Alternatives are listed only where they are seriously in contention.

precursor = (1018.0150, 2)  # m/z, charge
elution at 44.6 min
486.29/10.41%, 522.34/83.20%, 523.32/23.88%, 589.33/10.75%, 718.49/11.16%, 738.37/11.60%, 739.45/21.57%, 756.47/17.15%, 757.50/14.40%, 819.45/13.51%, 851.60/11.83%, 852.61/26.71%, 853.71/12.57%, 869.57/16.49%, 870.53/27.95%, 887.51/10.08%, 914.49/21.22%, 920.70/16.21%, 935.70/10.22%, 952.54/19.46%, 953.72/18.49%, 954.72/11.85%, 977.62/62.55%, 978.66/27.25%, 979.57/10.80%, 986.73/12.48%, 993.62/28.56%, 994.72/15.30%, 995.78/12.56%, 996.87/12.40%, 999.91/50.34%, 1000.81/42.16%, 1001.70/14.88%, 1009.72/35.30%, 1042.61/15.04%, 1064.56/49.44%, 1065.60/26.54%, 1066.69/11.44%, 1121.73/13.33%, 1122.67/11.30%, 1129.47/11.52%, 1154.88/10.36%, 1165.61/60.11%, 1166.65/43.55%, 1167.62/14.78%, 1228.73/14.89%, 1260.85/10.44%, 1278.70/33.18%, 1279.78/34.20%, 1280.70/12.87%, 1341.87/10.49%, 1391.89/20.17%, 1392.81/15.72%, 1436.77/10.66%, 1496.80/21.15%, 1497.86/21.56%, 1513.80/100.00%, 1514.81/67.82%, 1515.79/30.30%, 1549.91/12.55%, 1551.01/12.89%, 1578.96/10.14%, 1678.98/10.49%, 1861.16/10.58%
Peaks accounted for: y(4)+ (522.34), y(9)+ (993.62), y(10)+ (1121.73), y(12)+ (1436.77), y(13)+ (1549.91), y(14)+ (1678.98), b(4)+ (486.29), b(7)+ (914.49), b(8)+ (1042.61), b(9)+ (1129.47), b(10)+ (1228.73), b(11)+ (1341.87), b(13)+ (1513.80), b(13)-NH3+ (1496.80), y(4)+ isotope (523.32), y(9)+ isotope (994.72), y(10)+ isotope (1122.67), b(13)-NH3+ isotope (1497.86), b(13)+ isotope (1514.81), y(13)+ isotope (1551.01)
Proposed sequence: RAEEIWQ(deam)QSVIGDYLAR [high, 90%]
Theoretical neutral mass: 2034.0171 Da | Matched intensity: 35% | Bond coverage: 9 of 16 | Source protein: Nucleolar transcription factor 1 (UBTF, P17480) | Residues whose order the peaks leave open: R1-E3, W6-Q7, G12-D13, Y14-R17

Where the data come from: This sample is of Homo sapiens origin. CARPID: dCasRx-guided biotin ligase labelling of lncRNA-proximal proteins in HEK293T cells, streptavidin enrichment of biotinylated proteins, digestion and quantitative LC-MS/MS. Sample conditions: strain: HEK293T; material: cells; treatment: bait: MALAT1-targeting guide RNA; method: CARPID proximity labelling, LC-MS/MS. Protease used: trypsin. Fragments were measured at unit resolution, so match them within 0.5 m/z.